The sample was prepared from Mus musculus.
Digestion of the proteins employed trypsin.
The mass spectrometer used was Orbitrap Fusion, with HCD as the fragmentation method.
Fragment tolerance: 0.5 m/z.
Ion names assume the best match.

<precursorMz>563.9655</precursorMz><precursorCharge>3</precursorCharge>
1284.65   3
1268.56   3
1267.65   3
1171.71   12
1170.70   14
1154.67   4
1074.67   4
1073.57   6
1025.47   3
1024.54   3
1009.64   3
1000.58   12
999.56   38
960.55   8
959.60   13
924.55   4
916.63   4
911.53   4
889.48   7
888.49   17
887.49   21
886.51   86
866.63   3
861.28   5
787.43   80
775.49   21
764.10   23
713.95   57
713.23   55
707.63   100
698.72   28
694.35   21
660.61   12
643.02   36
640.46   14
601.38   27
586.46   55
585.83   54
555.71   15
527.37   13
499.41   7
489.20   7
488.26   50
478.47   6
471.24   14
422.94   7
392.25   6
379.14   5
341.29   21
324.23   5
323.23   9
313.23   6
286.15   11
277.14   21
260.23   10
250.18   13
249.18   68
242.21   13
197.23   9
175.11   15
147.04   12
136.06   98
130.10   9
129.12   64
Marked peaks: y1 +K 147.04, y2 +L 260.23, y6 775.49, y8 +AL 959.60, y9 +N 1073.57, y10 +P 1170.70, y10(2+) 585.83, y11 +N 1284.65, y11(2+) 643.02, y12(2+) +E 707.63, y13(2+) +L 764.10, b2 +YL 277.14, y1-H2O 129.12, y2-H2O 242.21, y4-H2O 527.37, y8-H2O(2+) 471.24, y11-NH3 1267.65, b6-H2O 713.23, a2 249.18, immonium Y 136.06, y8 M+1 960.55, y9 M+1 1074.67, y10 M+1 1171.71, y11-NH3 M+1 1268.56
Sequence: YLENPNALTERELK
How sure: 99%
Could also be: none close
PTMs: none
Calculated monoisotopic mass: 1688.8733 Da
Error: +0.8 ppm
Matched intensity: 48%
Cleavages seen: 9 of 13
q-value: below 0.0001
Protein: KN motif and ankyrin repeat domain-containing protein 2 (Kank2, Q8BX02)
Protein's organism: Mus musculus
Observed mass: 1688.875 Da
Order taken from the database: A7-L8, T9-E12